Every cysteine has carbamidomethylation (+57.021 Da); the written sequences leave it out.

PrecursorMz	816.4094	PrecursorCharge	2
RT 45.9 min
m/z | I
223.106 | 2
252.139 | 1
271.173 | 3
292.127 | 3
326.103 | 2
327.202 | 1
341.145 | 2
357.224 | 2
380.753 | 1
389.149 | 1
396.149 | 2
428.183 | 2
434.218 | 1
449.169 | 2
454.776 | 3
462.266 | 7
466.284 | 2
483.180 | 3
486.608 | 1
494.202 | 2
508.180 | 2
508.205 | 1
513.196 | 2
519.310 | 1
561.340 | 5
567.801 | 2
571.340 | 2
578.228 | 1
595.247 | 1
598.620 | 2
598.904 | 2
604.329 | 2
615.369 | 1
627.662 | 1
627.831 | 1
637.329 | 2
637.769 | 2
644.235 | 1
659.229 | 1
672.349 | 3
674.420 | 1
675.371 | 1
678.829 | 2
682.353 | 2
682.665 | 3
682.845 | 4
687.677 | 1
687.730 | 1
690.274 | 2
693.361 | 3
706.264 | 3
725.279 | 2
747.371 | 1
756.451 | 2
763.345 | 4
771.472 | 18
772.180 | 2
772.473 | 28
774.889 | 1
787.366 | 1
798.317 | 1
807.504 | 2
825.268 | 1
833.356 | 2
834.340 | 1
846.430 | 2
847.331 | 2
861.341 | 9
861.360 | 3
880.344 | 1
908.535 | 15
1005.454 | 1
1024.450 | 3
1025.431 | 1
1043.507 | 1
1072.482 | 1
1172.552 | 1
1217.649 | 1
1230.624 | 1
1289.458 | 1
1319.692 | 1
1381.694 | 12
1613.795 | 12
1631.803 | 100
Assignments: y4 = 462.266 | y5 +V = 561.340 | y6 +I = 674.420 | y7 +P = 771.472 | y8 +H = 908.535 | y8++ = 454.776 | y12 = 1381.694 | b4 = 508.205 | b5 +S = 595.247 | b7 +EH = 861.341 | y2-NH3 = 271.173 | y3-H2O = 357.224 | y12-H2O++ = 682.353 | y12-NH3++ = 682.845 | b6-H2O = 706.264 | a2 = 223.106 | prec = 1631.803
Peptide candidates:
  SYQESEHPIVSSIR | 99%
Modifications: none
Formula: C70H110N20O25
Calculated monoisotopic mass: 1630.7951 Da
Explained intensity: 55%
Bond coverage: 8 of 13
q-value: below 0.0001
Measured neutral mass: 1630.804 Da
Residues the ladder does not order: S1-Y2, Q3-E4, S11-R14

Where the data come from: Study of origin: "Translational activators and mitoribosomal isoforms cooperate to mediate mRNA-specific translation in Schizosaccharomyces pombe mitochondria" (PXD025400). The sample was sourced from Schizosaccharomyces pombe 927. Sample details: material: mitochondria; extract: anti-cMyc immunoprecipitate. Proteolytic enzyme: trypsin. Instrument used: timsTOF Pro.